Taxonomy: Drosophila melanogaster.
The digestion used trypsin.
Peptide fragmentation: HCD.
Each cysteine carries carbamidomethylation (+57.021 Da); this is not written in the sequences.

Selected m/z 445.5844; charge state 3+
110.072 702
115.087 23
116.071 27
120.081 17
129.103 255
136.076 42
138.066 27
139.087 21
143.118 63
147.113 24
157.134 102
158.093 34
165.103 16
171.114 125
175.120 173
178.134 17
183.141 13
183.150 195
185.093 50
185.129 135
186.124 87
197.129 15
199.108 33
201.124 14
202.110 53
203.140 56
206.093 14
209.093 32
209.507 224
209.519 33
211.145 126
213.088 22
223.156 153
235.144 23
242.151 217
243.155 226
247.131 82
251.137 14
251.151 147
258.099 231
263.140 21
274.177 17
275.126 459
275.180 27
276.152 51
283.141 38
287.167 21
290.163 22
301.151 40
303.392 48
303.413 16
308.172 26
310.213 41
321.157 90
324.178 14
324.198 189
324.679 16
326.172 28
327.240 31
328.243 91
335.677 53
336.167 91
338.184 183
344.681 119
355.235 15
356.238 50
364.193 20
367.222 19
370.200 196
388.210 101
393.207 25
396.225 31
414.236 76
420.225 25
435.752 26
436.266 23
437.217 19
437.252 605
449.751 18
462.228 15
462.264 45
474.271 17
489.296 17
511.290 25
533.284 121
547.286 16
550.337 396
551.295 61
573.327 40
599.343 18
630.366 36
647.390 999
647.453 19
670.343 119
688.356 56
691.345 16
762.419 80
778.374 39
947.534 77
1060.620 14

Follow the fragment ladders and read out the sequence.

The precursor ion (m/z 445.5844, charge 3+) has a neutral mass of 1333.731 Da.

y ions read from the C-terminal end; the starting point is water plus a proton (19.018):
y1 175.120: +156.102 = R
y2 338.184: +163.064 = Y
y3 437.252: +99.068 = V
y4 550.337: +113.085 = L/I
y5 647.390: +97.053 = P
y6 762.419: +115.029 = D
y8 947.534: +185.115 = a gap consistent with G + K
y9 1060.620: +113.086 = L/I
Intact peptide (MH+) less the final y ion: 274.12 = possibly H + H

The b ions, taken from the N-terminus, build up from a proton (1.007):
b2 275.126: +274.119 = possibly H + H
b3 388.210: +113.084 = L/I
b5 573.327: +185.117 = a gap consistent with G + K
b6 688.356: +115.029 = D

These singly charged ions give only part of the sequence: [274.119]L[185.117]DPLVYR. L stands for leucine or isoleucine, which have the same mass.

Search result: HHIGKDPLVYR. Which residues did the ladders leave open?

- HH: calculated 274.118, observed 274.119
- GK: calculated 185.116, observed 185.117
The whole peptide comes to 1333.726 Da, against 1333.731 measured.

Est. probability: 99%
Fragment matches:
y5 647.39
Imm-H 110.07
y3 437.25
b2 275.13
y4 550.34
b3-H2O 370.20
internal-PL-CO 183.15
y5++ 324.20
y2 338.18
y1 175.12
internal-HI-CO 223.16
internal-HI 251.15
internal-PL 211.15
internal-IG 171.11
b6++ 344.68
b6-H2O 670.34
b3 388.21
b6-NH3++ 336.17
y2-NH3 321.16
internal-GK 186.12
a2 247.13
y6 762.42
y8 947.53
internal-IGKD 414.24
internal-IG-CO 143.12
b6 688.36
b6-H2O++ 335.68
internal-DP-CO 185.09
Imm-Y 136.08
internal-PLV 310.21
b5 573.33
internal-GKD 301.15
y5-NH3 630.37
y1-NH3 158.09
internal-DPL 326.17
b2++ 138.07
internal-HIG 308.17
y3-NH3 420.23
b7++ 393.21
internal-HIGK 436.27
internal-VY-CO 235.14
internal-DP 213.09
internal-VY 263.14
b5++ 287.17
y10++ 599.34
b8++ 449.75
y8++ 474.27
y9 1060.62